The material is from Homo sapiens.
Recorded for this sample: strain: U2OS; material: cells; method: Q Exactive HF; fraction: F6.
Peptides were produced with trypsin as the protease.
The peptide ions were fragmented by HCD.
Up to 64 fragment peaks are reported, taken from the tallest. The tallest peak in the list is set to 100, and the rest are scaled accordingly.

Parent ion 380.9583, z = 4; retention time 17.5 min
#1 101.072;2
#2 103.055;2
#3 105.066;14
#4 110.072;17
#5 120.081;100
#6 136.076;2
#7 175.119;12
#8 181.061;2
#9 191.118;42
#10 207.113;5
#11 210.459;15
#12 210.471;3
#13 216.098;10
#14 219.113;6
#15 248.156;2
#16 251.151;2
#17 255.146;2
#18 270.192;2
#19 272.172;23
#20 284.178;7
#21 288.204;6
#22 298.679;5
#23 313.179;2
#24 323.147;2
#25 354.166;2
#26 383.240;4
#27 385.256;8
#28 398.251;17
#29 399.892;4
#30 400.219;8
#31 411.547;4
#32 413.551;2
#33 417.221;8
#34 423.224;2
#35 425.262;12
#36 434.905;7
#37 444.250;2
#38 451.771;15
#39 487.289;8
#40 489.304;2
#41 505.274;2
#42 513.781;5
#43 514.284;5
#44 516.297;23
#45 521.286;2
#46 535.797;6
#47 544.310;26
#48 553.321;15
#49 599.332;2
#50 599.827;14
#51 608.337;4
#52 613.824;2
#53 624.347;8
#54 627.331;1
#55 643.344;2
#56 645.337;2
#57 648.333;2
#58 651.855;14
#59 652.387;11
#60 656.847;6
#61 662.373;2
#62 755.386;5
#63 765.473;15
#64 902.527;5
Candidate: AFSQNAHLVQHLR
P(correct): 99%
Chemical formula: C67H105N23O18 | Monoisotopic mass: 1519.8008 Da | Precursor error: +2.2 ppm | Intensity explained: 63% | Bond coverage: 11 of 12 | Order not shown by the fragments: A1-F2
Peaks accounted for:
175.119 y1+ +R
288.204 y2+ +L
425.262 y3+ +H
553.321 y4+ +Q
652.387 y5+ +V
765.473 y6+ +L
383.240 y6++
902.527 y7+ +H
451.771 y7++
487.289 y8++ +A
544.310 y9++ +N
608.337 y10++ +Q
651.855 y11++ +S
434.905 y11+++
219.113 b2+ +AF
270.192 y2-H2O+
535.797 y9-NH3++
599.827 y10-NH3++
643.344 y11-NH3++
191.118 a2+
216.098 int(SQ)
251.151 int(HL)
323.147 int(NAH)
101.072 immonium Q
110.072 immonium H
120.081 immonium F